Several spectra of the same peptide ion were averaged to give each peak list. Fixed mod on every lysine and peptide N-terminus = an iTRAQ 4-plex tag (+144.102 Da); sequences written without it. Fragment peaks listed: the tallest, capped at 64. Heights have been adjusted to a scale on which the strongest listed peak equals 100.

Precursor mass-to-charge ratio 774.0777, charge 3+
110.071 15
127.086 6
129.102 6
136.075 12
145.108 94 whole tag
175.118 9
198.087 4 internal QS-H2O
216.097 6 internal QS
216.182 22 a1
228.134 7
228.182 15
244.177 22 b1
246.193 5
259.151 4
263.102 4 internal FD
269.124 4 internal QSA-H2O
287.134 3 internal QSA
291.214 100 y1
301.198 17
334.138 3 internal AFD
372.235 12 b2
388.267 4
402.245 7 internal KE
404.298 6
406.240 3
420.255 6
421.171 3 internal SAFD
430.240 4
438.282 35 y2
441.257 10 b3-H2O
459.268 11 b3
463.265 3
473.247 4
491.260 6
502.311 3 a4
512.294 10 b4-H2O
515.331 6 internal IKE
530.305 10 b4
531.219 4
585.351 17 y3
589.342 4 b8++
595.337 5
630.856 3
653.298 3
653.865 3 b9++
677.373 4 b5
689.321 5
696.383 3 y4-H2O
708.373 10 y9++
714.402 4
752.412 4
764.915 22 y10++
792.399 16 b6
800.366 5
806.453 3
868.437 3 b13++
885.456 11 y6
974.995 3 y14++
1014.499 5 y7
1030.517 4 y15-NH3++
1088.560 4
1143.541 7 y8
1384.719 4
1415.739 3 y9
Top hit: VQSAFDIKEEGNEFFK - confident
Molecular formula: C98[13C]9H162N23[15N]3O31
Theoretical neutral mass: 2319.2112 Da
Matched intensity: 74%
Cleavages seen: 13 of 15
Source protein: Peptidyl-prolyl cis-trans isomerase FKBP35 (FKBP35, Q8I4V8)
Residues: 141-156
Organism: Plasmodium falciparum

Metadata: Sample origin: Plasmodium falciparum. The method of fragmentation was HCD.